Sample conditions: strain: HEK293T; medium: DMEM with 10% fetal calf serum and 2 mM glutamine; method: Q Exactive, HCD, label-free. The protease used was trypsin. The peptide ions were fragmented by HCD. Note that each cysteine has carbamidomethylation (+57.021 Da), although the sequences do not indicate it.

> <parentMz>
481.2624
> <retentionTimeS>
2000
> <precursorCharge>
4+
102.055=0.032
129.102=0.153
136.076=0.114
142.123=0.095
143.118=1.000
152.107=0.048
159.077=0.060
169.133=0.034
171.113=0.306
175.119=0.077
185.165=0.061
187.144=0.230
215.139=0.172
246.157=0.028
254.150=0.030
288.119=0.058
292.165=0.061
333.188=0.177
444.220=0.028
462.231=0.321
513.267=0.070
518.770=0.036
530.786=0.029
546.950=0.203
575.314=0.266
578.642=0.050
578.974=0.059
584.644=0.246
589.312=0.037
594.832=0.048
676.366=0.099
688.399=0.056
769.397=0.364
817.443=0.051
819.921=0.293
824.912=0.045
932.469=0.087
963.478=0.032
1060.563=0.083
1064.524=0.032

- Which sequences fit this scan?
  AVLTGEYKKDELLESAR 99%

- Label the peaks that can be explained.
  y1 = 175.119 | y2 = 246.157 | y3 = 333.188 | y4 = 462.231 | y5 = 575.314 | y6 = 688.399 | y7 = 817.443 | y8 = 932.469 | y9 = 1060.563 | y9++ = 530.786 | y10++ = 594.832 | y11++ = 676.366 | y13++ = 769.397 | y13+++ = 513.267 | y14++ = 819.921 | y14+++ = 546.950 | y15+++ = 584.644 | b2 = 171.113 | y4-H2O = 444.220 | a2 = 143.118 | internal TG = 159.077 | internal LT-CO = 187.144 | internal LT = 215.139 | internal TGE = 288.119 | internal YK = 292.165 | imm(E) = 102.055 | imm(Y) = 136.076

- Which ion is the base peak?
  Peak m/z 143.118 -> a2: the first 2 residues (AV), charge 1+, minus CO.

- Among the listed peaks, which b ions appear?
  b2.

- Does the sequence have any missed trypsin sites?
  The missed-cleavage count is 2, with no cut after K8 and K9.

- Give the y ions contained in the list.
  y1, y2, y3, y4, y5, y6, y7, y8, y9, y10, y11, y13, y14 and y15.